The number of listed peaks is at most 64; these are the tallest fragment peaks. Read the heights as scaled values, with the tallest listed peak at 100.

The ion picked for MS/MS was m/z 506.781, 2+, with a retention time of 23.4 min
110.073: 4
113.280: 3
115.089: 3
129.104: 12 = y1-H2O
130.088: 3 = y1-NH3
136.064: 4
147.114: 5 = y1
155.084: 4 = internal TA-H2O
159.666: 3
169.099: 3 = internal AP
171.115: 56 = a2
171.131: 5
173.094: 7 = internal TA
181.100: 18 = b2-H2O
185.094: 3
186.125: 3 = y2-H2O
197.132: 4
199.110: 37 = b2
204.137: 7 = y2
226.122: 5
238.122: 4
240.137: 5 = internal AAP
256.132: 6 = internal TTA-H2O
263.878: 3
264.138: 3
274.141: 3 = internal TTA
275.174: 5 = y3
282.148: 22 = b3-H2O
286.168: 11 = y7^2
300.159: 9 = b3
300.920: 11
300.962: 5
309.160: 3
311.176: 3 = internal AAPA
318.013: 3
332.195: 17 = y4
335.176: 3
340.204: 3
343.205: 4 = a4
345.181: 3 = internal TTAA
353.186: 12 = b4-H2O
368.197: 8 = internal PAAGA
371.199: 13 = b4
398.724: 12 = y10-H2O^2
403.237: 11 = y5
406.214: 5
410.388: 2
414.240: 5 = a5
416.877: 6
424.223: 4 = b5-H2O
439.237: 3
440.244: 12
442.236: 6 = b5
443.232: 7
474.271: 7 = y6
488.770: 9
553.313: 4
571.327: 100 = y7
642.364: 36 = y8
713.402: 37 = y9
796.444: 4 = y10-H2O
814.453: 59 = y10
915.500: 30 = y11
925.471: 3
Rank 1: PTTAAPAAGAGK
Match probability: 99%
Mods: none
Chemical formula: C43H73N13O15
Bonds covered: 11 of 11
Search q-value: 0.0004
From protein: Translation initiation factor IF-2 (infB, A0A9Q3SXT9)
Position in protein: 178-189
Species: Leuconostoc gasicomitatum

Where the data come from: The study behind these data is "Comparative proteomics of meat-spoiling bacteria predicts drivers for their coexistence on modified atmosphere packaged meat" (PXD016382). Experimental condition: material: bacterial cells; medium: meat simulation medium; time: exponential growth phase. Digest: trypsin. MS instrument: Q Exactive HF-X | fragmentation: HCD.